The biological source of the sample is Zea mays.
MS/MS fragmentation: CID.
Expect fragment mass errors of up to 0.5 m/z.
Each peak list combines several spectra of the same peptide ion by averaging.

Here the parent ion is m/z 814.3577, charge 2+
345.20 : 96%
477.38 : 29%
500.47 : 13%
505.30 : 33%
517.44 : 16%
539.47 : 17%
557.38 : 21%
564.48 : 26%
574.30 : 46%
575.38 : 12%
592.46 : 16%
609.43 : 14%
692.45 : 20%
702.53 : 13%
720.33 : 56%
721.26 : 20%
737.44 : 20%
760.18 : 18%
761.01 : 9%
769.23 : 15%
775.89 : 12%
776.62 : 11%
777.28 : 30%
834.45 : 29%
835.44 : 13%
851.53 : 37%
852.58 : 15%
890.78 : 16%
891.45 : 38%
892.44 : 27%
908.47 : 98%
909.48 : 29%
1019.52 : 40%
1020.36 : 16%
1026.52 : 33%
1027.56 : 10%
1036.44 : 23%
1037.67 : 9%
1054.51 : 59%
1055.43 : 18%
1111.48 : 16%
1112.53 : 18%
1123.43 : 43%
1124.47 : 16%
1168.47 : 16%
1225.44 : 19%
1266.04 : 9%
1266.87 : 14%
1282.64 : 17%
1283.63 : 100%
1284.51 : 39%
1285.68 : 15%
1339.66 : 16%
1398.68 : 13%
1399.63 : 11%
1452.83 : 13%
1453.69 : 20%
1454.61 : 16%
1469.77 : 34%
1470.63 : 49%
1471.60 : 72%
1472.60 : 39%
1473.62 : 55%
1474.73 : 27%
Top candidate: [TMT6plex]-DC[Carbamidomethyl]SQGGGYGGGGGGGR (confidence 99%)
Modifications: a TMT 6/10/11-plex tag on the N-terminus and carbamidomethylation on C2; Monoisotopic mass: 1626.7008 Da; Explained intensity: 66%; Bonds covered: 14 of 15; Order taken from the database: none
Labelled peaks:
mz,ion
1283.63,y15
908.47,y12
345.20,b1
1054.51,b8
720.33,b4
574.30,y8
1123.43,y14
1019.52,y13-NH3
1284.51,y15 M+1
891.45,b7
851.53,y11
505.30,b2
777.28,b5
477.38,a2
909.48,y12 M+1
834.45,b6
892.44,b7 M+1
1036.44,y13 or b8-H2O
692.45,a4
1453.69,b15
737.44,y9
721.26,b4 M+1
1225.44,b11
1055.43,b8 M+1
1282.64,b12
1020.36,y13-NH3 M+1
592.46,b3
517.44,y7
1454.61,b15 M+1
1168.47,b10
1339.66,b13
1111.48,b9
1124.47,y14 M+1
852.58,y11 M+1
835.44,b6 M+1
575.38,y8 M+1